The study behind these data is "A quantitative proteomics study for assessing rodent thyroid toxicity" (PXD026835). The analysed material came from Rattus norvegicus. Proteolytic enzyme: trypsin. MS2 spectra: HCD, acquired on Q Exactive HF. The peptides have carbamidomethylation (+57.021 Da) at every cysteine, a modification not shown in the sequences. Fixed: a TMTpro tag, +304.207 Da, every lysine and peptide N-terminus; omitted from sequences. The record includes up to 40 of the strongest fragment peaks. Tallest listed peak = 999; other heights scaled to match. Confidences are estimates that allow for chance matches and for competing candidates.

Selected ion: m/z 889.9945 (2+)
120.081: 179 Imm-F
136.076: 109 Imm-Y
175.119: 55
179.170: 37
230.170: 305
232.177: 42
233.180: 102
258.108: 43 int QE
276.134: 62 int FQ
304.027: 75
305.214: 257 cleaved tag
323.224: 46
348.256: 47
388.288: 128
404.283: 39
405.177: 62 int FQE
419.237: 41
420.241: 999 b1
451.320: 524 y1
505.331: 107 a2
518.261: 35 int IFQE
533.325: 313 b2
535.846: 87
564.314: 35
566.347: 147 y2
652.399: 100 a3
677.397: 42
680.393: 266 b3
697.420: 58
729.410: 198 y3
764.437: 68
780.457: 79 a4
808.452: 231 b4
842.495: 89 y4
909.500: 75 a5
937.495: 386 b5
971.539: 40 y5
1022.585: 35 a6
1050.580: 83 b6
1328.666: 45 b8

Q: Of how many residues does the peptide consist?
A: 9 residues.

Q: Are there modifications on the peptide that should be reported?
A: Negative.

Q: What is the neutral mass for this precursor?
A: In daltons, 1777.974, from (m/z − 1.00728) × 2.

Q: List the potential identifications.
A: DIFQEIYDK, very high, 99%